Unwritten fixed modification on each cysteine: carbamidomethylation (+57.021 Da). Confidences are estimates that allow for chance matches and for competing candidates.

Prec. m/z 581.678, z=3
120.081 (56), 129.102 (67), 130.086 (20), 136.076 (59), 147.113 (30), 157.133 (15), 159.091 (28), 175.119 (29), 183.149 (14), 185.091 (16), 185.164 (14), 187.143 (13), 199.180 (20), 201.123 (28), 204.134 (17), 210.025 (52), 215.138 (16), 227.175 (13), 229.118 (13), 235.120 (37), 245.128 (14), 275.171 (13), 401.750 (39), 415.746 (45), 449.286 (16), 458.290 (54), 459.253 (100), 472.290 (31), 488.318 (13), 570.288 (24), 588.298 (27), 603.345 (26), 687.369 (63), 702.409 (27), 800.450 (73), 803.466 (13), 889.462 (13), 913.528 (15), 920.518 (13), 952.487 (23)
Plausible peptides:
- HPSKPLGLILVEPSAGK: 0.99
Modified residues: none
Monoisotopic mass: 1742.0091 Da
Explained intensity: 54%
Bonds covered: 9 of 16
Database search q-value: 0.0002
Precursor neutral mass: 1742.012 Da
Peak annotations:
y1-H2O	129.102
y1-NH3	130.086
y1	147.113
PS internal	185.091
LI-CO internal	199.180
VE-CO internal	201.123
y2	204.134
LI internal	227.175
VE internal	229.118
b2	235.120
y3	275.171
b8++	415.746
y5	459.253
b9++	472.290
y6-H2O	570.288
y6	588.298
y7	687.369
y8	800.450
y9	913.528

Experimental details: The digestion used trypsin. For these measurements the instrument was Q Exactive HF-X and fragmentation was done by HCD.